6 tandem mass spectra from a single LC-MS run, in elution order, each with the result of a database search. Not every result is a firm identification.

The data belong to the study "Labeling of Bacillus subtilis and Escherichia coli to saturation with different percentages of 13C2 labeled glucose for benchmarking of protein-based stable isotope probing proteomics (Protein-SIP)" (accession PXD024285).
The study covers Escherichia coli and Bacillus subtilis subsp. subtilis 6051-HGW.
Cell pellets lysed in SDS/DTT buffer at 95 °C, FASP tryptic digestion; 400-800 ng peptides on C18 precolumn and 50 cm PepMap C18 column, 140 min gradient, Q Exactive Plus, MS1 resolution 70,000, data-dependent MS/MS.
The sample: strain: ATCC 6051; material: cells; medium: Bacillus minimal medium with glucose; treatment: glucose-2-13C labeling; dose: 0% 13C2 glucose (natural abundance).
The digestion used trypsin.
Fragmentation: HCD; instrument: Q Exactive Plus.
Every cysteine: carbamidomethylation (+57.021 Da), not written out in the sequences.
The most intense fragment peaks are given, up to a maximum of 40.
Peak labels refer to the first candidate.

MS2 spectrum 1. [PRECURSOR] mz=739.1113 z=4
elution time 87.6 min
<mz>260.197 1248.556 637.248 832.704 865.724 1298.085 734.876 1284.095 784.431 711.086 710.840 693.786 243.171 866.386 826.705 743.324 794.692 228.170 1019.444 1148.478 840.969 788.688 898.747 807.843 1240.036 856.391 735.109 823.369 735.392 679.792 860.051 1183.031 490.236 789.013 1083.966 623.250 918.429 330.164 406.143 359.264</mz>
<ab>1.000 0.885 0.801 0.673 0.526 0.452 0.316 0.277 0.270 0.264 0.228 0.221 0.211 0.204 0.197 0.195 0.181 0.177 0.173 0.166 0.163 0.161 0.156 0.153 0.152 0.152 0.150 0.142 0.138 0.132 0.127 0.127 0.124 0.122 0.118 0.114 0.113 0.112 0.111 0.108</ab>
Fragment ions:
y2 +KL 260.197
y3 +V 359.264
y15^2 784.431
y16^2 +I 840.969
y25^3 918.429
b3 +SLE 330.164
b23^2 1248.556
b24^2 +V 1298.085
y2-NH3 243.171
b23-NH3^2 1240.036
Candidate sequences:
#1 SLEEGQEVSFEIVEGNRGPQASNVVKL plus a calcium ion in place of two protons (+37.947 Da), site not determined (40%)
#2 anything else (60%)

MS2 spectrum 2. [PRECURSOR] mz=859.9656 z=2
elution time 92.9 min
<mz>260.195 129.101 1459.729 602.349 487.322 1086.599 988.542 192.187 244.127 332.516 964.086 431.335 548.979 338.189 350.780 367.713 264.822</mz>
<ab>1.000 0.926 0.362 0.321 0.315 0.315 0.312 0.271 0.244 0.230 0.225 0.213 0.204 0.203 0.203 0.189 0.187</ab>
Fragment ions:
y2 +LK 260.195
y5 +GAV 487.322
y6 +N[Deamidated] 602.349
y10 1086.599
b2 +KD 244.127
b8 988.542
b13 1459.729
y1-H2O 129.101
Candidate sequences:
#1 KDLFELELEN[Deamidated]GAVLK (90%)
Theoretical neutral mass: 1717.9138 Da | Precursor mass error: +1.6 ppm | Protein match: NADH dehydrogenase (ahpF, P42974)

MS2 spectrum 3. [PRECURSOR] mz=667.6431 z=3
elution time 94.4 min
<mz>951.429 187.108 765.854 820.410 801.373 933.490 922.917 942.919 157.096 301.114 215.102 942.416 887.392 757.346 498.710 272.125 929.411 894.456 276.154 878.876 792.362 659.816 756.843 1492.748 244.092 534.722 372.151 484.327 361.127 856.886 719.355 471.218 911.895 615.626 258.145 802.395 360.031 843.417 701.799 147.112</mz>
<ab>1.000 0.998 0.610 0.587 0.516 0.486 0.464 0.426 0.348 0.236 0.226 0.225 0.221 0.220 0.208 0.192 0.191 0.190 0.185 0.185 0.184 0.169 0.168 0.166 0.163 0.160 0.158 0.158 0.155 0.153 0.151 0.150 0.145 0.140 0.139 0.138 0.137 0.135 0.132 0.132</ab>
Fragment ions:
y1 +K 147.112
y2 +E 276.154
y6 719.355
y7 +T 820.410
y8 +L 933.490
y13^2 765.854
y14^2 +A 801.373
y16^2 +DQ 922.917
y17^2 +G 951.429
b2 +VG 157.096
b3 +D 272.125
b5 +QA 471.218
y2-H2O 258.145
y7-H2O 802.395
y13-H2O^2 756.843
y13-NH3^2 757.346
y14-H2O^2 792.362
y15-NH3^2 856.886
y17-H2O^2 942.416
y17-NH3^2 942.919
internal DQ 244.092
internal GDQ 301.114
internal GDQA 372.151
Candidate sequences:
#1 VGDQAPDFTVLTNSLEEK + a calcium ion in place of two protons (+37.947 Da) (site open) (90%)
Protein match: Thiol peroxidase (tpx, P80864)

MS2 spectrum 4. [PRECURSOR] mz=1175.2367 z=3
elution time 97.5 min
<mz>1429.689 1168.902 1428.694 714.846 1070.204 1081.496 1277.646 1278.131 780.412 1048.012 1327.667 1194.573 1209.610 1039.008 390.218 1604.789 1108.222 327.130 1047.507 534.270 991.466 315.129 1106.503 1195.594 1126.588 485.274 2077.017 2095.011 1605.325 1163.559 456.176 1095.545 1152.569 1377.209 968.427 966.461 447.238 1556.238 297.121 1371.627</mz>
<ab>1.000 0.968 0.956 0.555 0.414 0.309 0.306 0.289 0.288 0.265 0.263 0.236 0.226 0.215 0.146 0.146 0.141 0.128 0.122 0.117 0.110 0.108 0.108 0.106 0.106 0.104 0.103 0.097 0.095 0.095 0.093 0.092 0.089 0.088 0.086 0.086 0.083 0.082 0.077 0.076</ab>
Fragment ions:
y3 +WGK 390.218
y4 +G 447.238
y5 +S 534.270
y7 +VF 780.412
y9 +AD 966.461
y10 +D 1081.496
y11 +I 1194.573
y13 +PH 1428.694
y13^2 714.846
y18 2077.017
y18^2 1039.008
y19^2 +L 1095.545
y21^2 +ID 1209.610
y22^2 +H 1278.131
y23^2 +V 1327.667
y24^2 +V 1377.209
y27^2 +NDE 1556.238
y28^2 +P 1604.789
b3 +EAN 315.129
b9 968.427
b17^2 991.466
b18 +I 2095.011
b18^2 1048.012
b3-H2O 297.121
precursor-H2O^3 1168.902
internal PND 327.130
internal PNDE 456.176
y13 isotope 1429.689
Candidate sequences:
#1 EANPNDEVVHIDLYKEN[Deamidated]IPHIDADVFSGWGK at M+1 (90%)
Theoretical neutral mass: 3521.6739 Da | Protein match: FMN-dependent NADH:quinone oxidoreductase 2 (azoR2, O32224)

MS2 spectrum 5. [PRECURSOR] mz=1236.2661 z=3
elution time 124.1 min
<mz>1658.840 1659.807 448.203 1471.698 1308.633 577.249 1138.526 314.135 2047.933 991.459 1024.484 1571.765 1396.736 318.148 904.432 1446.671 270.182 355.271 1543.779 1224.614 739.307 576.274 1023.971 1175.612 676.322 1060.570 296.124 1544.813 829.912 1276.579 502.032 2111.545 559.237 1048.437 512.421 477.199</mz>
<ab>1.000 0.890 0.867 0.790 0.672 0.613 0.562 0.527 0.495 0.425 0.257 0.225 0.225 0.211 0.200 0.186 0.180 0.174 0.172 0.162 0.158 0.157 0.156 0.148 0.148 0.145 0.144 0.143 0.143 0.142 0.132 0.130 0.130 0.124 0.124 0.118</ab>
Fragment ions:
y4 448.203
y5 +E 577.249
y6 +V 676.322
y8 +DL 904.432
y9 +S 991.459
y10 +F 1138.526
y12 +GL 1308.633
y13 +Y 1471.698
y18^2 1023.971
b3 +LVG 270.182
b13 1396.736
b14 +F 1543.779
b15 +D 1658.840
b15^2 829.912
y5-H2O 559.237
internal PES-H2O 296.124
internal PES 314.135
internal PESY 477.199
Candidate sequences:
#1 LVGLGEKVDDLQEFDPESYVYGLFSDLVEKADD at M+2 (90%)
Theoretical neutral mass: 3703.7669 Da | Protein match: Signal recognition particle receptor FtsY (ftsY, P51835)

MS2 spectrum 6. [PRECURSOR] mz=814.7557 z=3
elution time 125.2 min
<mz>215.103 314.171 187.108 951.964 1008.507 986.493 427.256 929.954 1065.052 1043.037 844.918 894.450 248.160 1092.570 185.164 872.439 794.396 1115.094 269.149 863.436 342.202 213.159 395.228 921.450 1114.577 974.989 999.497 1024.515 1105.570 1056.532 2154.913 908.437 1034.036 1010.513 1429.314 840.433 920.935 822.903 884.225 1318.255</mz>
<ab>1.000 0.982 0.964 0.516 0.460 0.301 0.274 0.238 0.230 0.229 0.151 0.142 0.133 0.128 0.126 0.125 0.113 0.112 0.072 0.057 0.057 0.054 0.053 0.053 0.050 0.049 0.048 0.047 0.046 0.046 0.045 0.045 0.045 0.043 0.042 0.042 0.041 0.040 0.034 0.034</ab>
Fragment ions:
y2 +TK 248.160
y3 +F 395.228
y8 840.433
y15^2 794.396
y16^2 +T 844.918
y17^2 +V 894.450
y18^2 +D 951.964
y19^2 +L 1008.507
y20^2 +L 1065.052
y21^2 +V 1114.577
b2 +DV 215.103
b3 +V 314.171
b4 +L 427.256
y19-H2O^2 999.497
y20-NH3^2 1056.532
y21-H2O^2 1105.570
a2 187.108
internal VL-CO 185.164
internal VL 213.159
internal LLD 342.202
Candidate sequences:
#1 DVVLLDVTPLSLGIETMGGVFTK with a calcium ion in place of two protons (+37.947 Da) (unlocalised) (40%)
#2 anything else (60%)